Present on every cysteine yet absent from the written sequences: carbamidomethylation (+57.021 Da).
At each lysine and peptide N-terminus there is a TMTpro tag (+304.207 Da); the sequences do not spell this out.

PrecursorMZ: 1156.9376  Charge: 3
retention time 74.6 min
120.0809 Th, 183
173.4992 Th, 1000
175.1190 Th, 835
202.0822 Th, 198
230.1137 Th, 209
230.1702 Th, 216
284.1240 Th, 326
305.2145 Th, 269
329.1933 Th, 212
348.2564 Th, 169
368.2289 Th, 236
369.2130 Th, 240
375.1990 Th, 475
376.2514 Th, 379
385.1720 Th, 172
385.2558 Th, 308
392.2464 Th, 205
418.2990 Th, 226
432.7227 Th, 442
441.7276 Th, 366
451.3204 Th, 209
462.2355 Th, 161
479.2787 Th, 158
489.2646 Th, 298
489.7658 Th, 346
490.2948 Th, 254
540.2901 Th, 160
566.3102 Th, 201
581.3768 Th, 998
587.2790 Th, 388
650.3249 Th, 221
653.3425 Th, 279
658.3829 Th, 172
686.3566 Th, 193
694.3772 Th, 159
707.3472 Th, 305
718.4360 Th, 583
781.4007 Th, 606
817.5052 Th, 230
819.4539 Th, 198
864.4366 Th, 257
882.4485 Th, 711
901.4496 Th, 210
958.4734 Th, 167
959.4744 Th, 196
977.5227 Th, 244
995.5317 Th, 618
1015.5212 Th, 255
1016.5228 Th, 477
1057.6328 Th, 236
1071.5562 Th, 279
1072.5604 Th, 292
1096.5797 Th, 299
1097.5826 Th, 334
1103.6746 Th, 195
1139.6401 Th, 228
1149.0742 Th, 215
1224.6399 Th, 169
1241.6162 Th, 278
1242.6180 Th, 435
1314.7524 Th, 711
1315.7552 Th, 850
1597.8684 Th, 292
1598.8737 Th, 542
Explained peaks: 175.1190 is y1 +R; 385.2558 is y3 +PI; 581.3768 is y5 +PV; 718.4360 is y6 +H; 817.5052 is y7 +V; 1314.7524 is y12; 1597.8684 is y15 +PAD; 392.2464 is b1 +S; 479.2787 is b2 +S; 566.3102 is b3 +S; 653.3425 is b4 +S; 781.4007 is b5 +Q; 882.4485 is b6 +T; 995.5317 is b7 +L; 1096.5797 is b8 +T; 1224.6399 is b9 +Q; 368.2289 is y3-NH3; 864.4366 is b6-H2O; 977.5227 is b7-H2O; 284.1240 is internal PAD; 385.1720 is internal PDTA; 120.0809 is Imm-F; 305.2145 is tag ion; 1097.5826 is b8 13C; 1315.7552 is y12 13C; 1598.8737 is y15 13C
Putative IDs:
1. SSSSQTLTQFDSNIAPADPDTAIVHPVPIR - 99%
Modifications: only the fixed ones
Calculated mass: 3467.7857 Da
Precursor error: +1.5 ppm
Share of listed intensity explained: 50%
Bond coverage: 16 of 29
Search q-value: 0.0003
Order not shown by the fragments: F10-A15, P16-D18, P19-I23, P26-V27, P28-I29
Likely interfering peptide: ANCGPPGLPEPAFLPDAER [z=2] - 375.1990 is y3; 490.2948 is b2; 587.2790 is y5; 650.3249 is b3; 707.3472 is b4; 901.4496 is b6; 958.4734 is b7; 1015.5212 is y9; 1071.5562 is b8; 1241.6162 is y11

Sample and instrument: The biological source of the sample is Rattus norvegicus. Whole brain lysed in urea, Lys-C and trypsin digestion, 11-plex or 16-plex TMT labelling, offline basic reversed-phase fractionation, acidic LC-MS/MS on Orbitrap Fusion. Conditions of this sample: material: whole brain. The proteins had been digested by trypsin. Setup: Orbitrap Fusion, HCD.